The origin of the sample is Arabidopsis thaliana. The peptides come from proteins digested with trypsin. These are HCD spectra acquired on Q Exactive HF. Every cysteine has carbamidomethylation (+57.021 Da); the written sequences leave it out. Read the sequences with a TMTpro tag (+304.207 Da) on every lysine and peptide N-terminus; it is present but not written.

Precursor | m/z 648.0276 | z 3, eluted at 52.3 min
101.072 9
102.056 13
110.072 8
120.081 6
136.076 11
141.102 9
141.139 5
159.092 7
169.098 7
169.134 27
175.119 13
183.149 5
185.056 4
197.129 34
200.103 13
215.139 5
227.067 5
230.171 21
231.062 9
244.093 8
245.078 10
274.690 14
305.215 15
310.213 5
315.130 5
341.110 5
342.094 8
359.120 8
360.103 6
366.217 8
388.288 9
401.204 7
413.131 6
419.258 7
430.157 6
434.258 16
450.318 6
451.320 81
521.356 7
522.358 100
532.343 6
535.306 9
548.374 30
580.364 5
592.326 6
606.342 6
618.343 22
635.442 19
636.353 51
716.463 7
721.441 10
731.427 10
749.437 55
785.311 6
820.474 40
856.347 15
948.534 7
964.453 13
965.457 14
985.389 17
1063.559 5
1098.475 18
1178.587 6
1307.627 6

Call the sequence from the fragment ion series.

Neutral precursor mass: 1941.061 Da, from m/z 648.0276 at charge 3+.

Series: y; read from: C-terminus; start: water plus a proton (19.018):
y1 451.320: +432.302 = K(+304.21)
y2 522.358: +71.038 = A
y3 635.442: +113.084 = L/I
Last y ion to MH+: 1306.63 = a gap that this step does not resolve

b-ion series, N-terminus onward, starting at 1.007 (a proton):
b1 434.258: +433.251 = E with the terminal +304.21
b2 535.306: +101.048 = T
b3 636.353: +101.047 = T
b4 749.437: +113.084 = L/I
b5 820.474: +71.037 = A
b6 948.534: +128.060 = Q
b7 1063.559: +115.025 = D
b8 1178.587: +115.028 = D
b9 1307.627: +129.040 = E
(MH+ - H2O) less the final b ion: 616.43 = a gap that this step does not resolve

The peptide assignment is ETTLAQDDEIAK, for which the calculated mass is 1941.055 Da. The mass differences alone cannot distinguish L from I.

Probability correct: 99%
Ion assignments: 101.072 = Imm-Q, 102.056 = Imm-E, 197.129 = int(TL-H2O), 200.103 = int(AQ), 215.139 = int(TL), 227.067 = int(DE-H2O), 231.062 = int(DD), 244.093 = int(QD), 245.078 = int(DE), 305.215 = tag ion, 315.130 = int(AQD), 342.094 = int(DDE-H2O), 359.120 = int(QDD), 360.103 = int(DDE), 430.157 = int(AQDD), 434.258 = b1, 451.320 = y1, 522.358 = y2, 535.306 = b2, 618.343 = b3-H2O, 635.442 = y3, 636.353 = b3, 721.441 = a4, 731.427 = b4-H2O, 749.437 = b4, 820.474 = b5, 948.534 = b6, 1063.559 = b7, 1178.587 = b8, 1307.627 = b9